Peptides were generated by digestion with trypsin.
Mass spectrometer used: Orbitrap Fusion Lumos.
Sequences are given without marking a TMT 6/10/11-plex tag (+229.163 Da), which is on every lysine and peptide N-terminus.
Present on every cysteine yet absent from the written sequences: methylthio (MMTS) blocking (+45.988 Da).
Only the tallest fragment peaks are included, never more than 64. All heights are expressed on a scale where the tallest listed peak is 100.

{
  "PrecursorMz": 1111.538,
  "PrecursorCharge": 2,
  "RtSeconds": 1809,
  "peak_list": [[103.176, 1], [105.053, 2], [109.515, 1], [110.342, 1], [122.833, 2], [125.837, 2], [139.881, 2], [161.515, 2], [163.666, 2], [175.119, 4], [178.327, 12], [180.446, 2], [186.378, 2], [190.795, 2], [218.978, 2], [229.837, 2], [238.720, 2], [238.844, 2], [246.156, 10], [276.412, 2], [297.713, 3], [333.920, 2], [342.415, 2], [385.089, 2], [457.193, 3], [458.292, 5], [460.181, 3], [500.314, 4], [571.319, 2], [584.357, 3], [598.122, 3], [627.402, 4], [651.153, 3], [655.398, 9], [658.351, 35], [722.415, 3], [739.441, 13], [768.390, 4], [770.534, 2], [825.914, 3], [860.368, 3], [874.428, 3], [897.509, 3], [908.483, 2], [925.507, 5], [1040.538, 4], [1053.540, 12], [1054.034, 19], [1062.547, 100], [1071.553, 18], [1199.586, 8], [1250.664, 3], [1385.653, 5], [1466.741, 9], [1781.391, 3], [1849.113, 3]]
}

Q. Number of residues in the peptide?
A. Its length is 18 residues.

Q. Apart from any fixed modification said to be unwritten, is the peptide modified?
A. Yes, as follows: phosphorylation on T5.

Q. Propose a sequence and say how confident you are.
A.
1. NRVGT(+79.97)GEPVETDSPVEAR, probability 99%

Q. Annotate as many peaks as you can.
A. y1 (175.119); y2 (246.156); y5 (571.319); y6 (658.351); y8 (874.428); y11 (1199.586); y13 (1385.653); b2 (500.314); b5-H3PO4 (739.441); b7-H3PO4 (925.507); b10-H3PO4 (1250.664); b12-H3PO4 (1466.741); b14-H3PO4^2+ (825.914); precursor-H3PO4^2+ (1062.547)

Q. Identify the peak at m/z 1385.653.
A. m/z 1385.653 is identified as y13, representing the last 13 residues (GEPVETDSPVEAR), charge 1+.

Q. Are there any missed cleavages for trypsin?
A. It contains 1, located after R2.

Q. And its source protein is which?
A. Titin (Ttn, A2ASS6), residues 14957 to 14974.

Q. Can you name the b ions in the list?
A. b2.